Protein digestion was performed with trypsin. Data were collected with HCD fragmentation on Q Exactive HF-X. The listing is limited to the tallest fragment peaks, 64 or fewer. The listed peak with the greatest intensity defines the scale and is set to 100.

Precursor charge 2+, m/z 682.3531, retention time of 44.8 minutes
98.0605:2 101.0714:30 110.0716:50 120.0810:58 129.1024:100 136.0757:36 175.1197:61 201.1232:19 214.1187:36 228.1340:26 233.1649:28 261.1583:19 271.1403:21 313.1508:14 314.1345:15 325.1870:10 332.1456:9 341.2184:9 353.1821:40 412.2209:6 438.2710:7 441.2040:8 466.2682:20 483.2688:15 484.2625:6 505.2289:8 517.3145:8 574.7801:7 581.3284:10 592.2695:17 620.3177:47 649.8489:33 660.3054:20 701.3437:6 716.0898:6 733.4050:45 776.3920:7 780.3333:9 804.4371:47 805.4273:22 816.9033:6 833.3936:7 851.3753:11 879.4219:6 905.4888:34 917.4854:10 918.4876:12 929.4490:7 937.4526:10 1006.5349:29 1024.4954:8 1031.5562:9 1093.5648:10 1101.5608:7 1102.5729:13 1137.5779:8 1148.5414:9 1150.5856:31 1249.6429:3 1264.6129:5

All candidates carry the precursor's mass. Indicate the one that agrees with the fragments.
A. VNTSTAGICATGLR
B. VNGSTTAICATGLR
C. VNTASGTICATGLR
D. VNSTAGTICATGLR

Selected: B, VNGSTTAICATGLR. How many b and y ions match? 7 for A, 12 for B, 7 for C and 7 for D.

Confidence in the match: very high, 99%
Labelled peaks: y1 (175.12); b2 (214.12); b3 (271.14); b5-H2O (441.20); y5 (517.31); y6 (620.32); y7 (733.41); y8 (804.44); y9 (905.49); y10 (1006.53); y11 (1093.56); y12 (1150.59); y13 (1264.61)